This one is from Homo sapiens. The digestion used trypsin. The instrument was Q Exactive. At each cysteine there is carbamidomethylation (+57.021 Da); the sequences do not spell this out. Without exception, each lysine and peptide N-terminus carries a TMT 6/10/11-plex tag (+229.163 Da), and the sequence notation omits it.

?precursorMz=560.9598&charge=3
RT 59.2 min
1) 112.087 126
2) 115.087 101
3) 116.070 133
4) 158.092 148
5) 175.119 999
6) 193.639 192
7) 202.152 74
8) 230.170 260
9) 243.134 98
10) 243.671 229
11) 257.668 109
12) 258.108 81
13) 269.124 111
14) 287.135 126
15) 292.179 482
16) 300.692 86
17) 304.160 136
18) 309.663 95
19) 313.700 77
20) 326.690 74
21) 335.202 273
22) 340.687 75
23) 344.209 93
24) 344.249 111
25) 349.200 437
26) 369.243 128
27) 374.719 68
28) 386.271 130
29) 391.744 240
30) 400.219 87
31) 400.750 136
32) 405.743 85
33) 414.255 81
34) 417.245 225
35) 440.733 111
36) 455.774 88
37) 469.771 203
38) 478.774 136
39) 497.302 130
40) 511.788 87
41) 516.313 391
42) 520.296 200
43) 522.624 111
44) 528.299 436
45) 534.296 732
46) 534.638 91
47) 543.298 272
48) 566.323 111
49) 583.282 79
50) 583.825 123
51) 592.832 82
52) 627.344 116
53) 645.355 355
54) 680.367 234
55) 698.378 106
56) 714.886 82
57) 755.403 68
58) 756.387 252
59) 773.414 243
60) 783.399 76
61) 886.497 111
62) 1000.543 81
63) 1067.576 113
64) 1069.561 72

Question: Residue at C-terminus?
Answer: Arginine, i.e. R.

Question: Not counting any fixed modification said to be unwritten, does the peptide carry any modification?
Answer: Yes, this peptide carries phosphorylation on S3.

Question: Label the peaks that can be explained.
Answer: 112.087 Imm-R-NH3, 158.092 y1-NH3, 175.119 y1, 193.639 b1++, 230.170 whole tag, 243.134 internal LE, 257.668 b2++, 258.108 internal QE, 287.135 y2-NH3, 292.179 b3-H3PO4++, 304.160 y2, 349.200 b4-H3PO4++, 386.271 b1, 400.219 y3-NH3, 405.743 b5-H3PO4++, 417.245 y3, 469.771 b6-H3PO4++, 497.302 b2-NH3, 516.313 y4, 528.299 parent-H3PO4+++, 534.296 b7-H3PO4++, 583.282 b7++, 583.825 b8-H3PO4++, 627.344 y5-H2O, 645.355 y5, 755.403 y6-H2O, 756.387 y6-NH3, 773.414 y6, 886.497 y7, 1000.543 y8, 1067.576 b7-H3PO4, 1069.561 y9-H3PO4

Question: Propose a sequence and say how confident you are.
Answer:
1) RQS[+79.9663]NLQEVLER - firm

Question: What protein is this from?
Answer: Centriole and centriolar satellite protein OFD1 (OFD1, O75665), residues 897 to 907.

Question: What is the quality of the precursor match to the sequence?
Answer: The calculated m/z is 560.9592, so the error is +1.0 ppm.

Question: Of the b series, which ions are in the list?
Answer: b1, b2 and b7.